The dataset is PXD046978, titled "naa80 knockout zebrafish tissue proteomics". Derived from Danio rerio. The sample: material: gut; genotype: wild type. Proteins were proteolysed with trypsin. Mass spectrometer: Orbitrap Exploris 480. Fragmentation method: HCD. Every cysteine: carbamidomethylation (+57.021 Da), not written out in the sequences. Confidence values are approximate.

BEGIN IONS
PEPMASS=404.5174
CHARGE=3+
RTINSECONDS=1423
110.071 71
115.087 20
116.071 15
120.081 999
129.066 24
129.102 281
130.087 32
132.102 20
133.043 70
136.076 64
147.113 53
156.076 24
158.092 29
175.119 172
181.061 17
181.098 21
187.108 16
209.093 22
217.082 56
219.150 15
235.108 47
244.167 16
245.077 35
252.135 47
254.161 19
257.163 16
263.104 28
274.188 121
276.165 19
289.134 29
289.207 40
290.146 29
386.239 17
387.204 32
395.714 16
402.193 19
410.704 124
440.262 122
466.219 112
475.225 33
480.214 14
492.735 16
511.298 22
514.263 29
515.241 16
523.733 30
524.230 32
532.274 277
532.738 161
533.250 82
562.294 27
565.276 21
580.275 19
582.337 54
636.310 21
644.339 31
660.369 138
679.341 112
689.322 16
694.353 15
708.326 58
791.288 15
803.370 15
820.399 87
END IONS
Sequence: FDECKEEVR (firm, 99%)
Modifications: only the fixed ones | Molecular formula: C50H78N14O19S | Precursor mass error: +1.3 ppm | Matched intensity: 63%
Labelled peaks: [(120.08, "imm(F)"), (133.04, "imm(C(cam))"), (158.09, "y1-NH3"), (175.12, "y1"), (217.08, "int. DE-CO"), (235.11, "a2"), (245.08, "int. DE"), (257.16, "y2-NH3"), (263.10, "b2"), (274.19, "y2"), (289.13, "int. CK"), (402.19, "y6-NH3(2+)"), (410.70, "y6(2+)"), (466.22, "y7-H2O(2+)"), (475.23, "y7(2+)"), (514.26, "y4-H2O"), (523.73, "y8-H2O(2+)"), (524.23, "y8-NH3(2+)"), (532.27, "y4"), (532.74, "y8(2+)"), (660.37, "y5"), (803.37, "y6-NH3"), (820.40, "y6")]